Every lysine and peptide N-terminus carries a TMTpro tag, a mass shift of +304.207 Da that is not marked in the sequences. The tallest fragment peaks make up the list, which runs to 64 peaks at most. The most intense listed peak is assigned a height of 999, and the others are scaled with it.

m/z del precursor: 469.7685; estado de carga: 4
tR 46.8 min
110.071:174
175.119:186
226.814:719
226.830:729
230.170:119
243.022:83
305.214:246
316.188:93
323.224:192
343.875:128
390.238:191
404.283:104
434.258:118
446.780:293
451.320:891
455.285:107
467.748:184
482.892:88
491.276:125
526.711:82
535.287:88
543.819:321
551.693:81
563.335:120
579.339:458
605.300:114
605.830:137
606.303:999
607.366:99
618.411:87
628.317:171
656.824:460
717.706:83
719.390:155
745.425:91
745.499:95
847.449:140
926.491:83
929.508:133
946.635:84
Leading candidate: EGDIAGHLKGDR [0.99]
Modified residues: only the fixed ones | Calculated monoisotopic mass: 1875.0460 Da | Mass error: -0.6 ppm | Explained intensity: 40% | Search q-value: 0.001 | Residues whose order the peaks leave open: K9-D11
What each peak is: {"b(3)": 606.30, "y(8)(2+)": 579.34, "y(7)(2+)": 543.82, "y(5)(2+)": 446.78, "intact tag": 305.21, "y(4)(2+)": 390.24, "y(1)": 175.12, "imm H": 110.07, "b(4)": 719.39, "b(6)": 847.45, "y(6)(3+)": 343.88, "b(2)": 491.28, "b(1)": 434.26}

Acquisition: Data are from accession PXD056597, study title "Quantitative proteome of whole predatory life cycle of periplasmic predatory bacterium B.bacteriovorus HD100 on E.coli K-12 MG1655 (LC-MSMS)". The origin of the sample is Bdellovibrio bacteriovorus HD100. The sample: strain: HD100 and K-12 MG1655; material: cell pellet; genotype: wild type; medium: Ca/HEPES buffer. The peptides come from proteins digested with trypsin. MS used: Orbitrap Fusion Lumos.